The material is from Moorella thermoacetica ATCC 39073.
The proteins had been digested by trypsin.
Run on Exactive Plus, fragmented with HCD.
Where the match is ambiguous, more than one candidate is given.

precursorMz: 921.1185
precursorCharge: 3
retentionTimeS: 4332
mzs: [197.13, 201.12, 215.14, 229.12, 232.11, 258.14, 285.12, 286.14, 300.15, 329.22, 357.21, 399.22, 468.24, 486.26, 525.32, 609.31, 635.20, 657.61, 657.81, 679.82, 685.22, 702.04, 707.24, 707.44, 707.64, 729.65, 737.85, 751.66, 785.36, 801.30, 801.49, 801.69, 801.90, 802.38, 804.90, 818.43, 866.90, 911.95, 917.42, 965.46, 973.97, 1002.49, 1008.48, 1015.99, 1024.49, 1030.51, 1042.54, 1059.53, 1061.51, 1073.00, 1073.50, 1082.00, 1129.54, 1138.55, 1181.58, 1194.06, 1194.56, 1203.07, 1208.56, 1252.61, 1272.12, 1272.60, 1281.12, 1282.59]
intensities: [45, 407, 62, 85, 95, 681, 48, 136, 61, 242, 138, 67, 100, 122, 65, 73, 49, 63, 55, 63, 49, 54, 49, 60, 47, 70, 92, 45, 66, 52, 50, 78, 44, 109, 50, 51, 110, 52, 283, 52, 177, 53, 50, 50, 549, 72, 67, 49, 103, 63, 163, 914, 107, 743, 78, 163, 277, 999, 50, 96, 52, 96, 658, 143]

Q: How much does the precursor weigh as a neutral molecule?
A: 2760.334 Da. Working: subtract the proton mass 1.00728 from the m/z, then multiply by 3.

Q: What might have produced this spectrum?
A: SLGVEIDTLTEEQERYLASWRHE (99%)

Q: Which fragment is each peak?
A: 197.13 internal TL-H2O; 201.12 b2; 215.14 internal TL; 229.12 internal VE; 258.14 b3; 285.12 y2; 286.14 internal GVE; 329.22 a4; 357.21 b4; 399.22 internal LGVE; 468.24 b5-H2O; 486.26 b5; 609.31 y9++; 737.85 y11++; 785.36 y6; 802.38 y12++; 866.90 y13++; 917.42 y14++; 965.46 y15-NH3++; 973.97 y15++; 1015.99 b18-NH3++; 1024.49 b18++; 1059.53 b19-NH3++; 1061.51 y8; 1073.00 y17-H2O++; 1073.50 y17-NH3++; 1082.00 y17++; 1129.54 y18-H2O++; 1138.55 y18++; 1194.06 y19-H2O++; 1194.56 y19-NH3++; 1203.07 y19++; 1252.61 y20++; 1272.12 y21-H2O++; 1272.60 y21-NH3++; 1281.12 y21++

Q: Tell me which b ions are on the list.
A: b2, b3, b4, b5 and b18.

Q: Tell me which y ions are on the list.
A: y2, y6, y8, y9, y11, y12, y13, y14, y15, y17, y18, y19, y20 and y21.

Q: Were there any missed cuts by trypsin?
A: 2 missed: after R15 and R21.

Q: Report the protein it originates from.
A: Adenosylhomocysteinase (ahcY, Q2RKL5), residues 395 to 417 (not unique: other genes encoding it, 1).